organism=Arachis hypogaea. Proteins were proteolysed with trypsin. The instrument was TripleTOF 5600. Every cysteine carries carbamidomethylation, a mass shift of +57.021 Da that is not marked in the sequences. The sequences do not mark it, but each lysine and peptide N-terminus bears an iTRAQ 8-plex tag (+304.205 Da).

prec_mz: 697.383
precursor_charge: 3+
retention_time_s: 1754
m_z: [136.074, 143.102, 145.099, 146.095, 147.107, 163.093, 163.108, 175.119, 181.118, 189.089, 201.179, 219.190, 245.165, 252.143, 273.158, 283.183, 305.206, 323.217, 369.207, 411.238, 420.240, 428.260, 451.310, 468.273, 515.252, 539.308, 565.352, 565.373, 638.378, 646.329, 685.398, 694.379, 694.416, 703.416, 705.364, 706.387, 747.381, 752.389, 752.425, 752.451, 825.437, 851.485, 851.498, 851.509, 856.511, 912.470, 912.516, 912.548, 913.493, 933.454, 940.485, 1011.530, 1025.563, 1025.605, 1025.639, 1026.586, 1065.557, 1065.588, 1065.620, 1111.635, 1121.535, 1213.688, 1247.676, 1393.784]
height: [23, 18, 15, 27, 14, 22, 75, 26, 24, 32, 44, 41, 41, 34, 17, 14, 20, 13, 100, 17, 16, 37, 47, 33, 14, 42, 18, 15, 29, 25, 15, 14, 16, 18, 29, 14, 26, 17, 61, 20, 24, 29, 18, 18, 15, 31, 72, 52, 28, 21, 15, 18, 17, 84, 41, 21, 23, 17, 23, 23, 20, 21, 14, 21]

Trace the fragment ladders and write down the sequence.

Precursor m/z 697.383, charge 3+, neutral mass 2089.127 Da.

Reading the y ions from the C-terminus, with water plus a proton (19.018) as the start:
y1 451.310: +432.292 = K(+304.21)
y2 565.352: +114.042 = N
y4 825.437: +260.085 = a gap that fits E + M (order open)
y5 912.470: +87.033 = S
y6 1025.563: +113.093 = L/I
From the end of the y ladder to the whole peptide (MH+): 1064.57 = residues not identified by this step

b ions read from the N-terminal end; the starting point is a proton (1.007):
b1 468.273: +467.266 = Y with the terminal +304.21
b2 539.308: +71.035 = A
b3 638.378: +99.070 = V
b4 752.425: +114.047 = N
b5 851.498: +99.073 = V
b7 1065.588: +214.090 = a gap that fits D + V (order open)

Putting the steps together: YAVNV[214.090]LS[260.085]NK. This is not a full sequence. I and L are not distinguished.

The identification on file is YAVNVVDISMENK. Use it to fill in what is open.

Gap 214.090 -> VD (214.095)
Gap 260.085 -> ME (260.083)
The whole peptide comes to 2089.134 Da, against 2089.127 measured.

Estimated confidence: near certain, 99%
Fragment assignments: 451.310: y1; 565.352: y2; 283.183: y2(2+); 694.416: y3; 825.437: y4; 912.470: y5; 1025.563: y6; 468.273: b1; 539.308: b2; 638.378: b3; 752.425: b4; 851.498: b5; 1065.588: b7; 1247.676: b9-H2O; 136.074: imm Y